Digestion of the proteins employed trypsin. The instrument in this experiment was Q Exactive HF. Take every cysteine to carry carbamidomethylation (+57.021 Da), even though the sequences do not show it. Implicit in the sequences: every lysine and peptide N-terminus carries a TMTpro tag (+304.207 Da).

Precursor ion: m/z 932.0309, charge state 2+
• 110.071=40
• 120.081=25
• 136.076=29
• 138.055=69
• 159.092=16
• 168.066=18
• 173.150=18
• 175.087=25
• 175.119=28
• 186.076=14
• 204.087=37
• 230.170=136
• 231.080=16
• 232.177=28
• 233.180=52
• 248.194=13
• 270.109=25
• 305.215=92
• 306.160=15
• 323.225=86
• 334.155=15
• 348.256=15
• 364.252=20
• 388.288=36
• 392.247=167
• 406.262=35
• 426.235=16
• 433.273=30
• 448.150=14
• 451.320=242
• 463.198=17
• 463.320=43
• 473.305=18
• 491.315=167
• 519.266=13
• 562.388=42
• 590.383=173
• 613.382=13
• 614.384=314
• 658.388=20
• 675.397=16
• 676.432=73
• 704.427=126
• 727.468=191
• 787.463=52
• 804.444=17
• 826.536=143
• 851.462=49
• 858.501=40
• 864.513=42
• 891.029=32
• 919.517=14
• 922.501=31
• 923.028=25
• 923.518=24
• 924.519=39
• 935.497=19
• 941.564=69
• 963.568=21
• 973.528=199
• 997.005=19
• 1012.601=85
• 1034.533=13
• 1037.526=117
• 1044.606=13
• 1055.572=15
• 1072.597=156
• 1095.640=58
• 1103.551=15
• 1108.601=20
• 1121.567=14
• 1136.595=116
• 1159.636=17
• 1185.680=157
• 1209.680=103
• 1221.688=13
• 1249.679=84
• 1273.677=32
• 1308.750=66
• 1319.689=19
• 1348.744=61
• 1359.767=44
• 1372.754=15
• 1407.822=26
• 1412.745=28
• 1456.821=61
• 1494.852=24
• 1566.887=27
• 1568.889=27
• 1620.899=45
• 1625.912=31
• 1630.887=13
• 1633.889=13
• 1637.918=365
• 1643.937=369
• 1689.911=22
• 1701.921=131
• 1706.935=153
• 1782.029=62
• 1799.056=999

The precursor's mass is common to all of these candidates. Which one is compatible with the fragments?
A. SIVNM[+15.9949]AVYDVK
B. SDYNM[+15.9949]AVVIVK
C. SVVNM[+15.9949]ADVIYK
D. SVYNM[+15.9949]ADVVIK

Pick C, SVVNM[+15.9949]ADVIYK.

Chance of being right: 99%
Fragment assignments: Y immonium 136.076, cleaved tag 305.215, a1 364.252, b1 392.247, int(NM[+15.9949]AD) 448.150, y1 451.320, a2 463.320, b2-H2O 473.305, b2 491.315, a3 562.388, b3 590.383, y2 614.384, a4 676.432, b4 704.427, y3 727.468, b5-CH4SO 787.463, y4 826.536, b5 851.462, b6-CH4SO 858.501, b6 922.501, precursor-H2O^2 923.028, precursor-NH3^2 923.518, y5 941.564, b7-CH4SO 973.528, y6 1012.601, b7 1037.526, b8-CH4SO 1072.597, y7-CH4SO 1095.640, a8 1108.601, b8 1136.595, y7 1159.636, b9-CH4SO 1185.680, y8-CH4SO 1209.680, a9 1221.688, b9 1249.679, y8 1273.677, y9-CH4SO 1308.750, b10-CH4SO 1348.744, y9 1372.754, y10-CH4SO 1407.822, b10 1412.745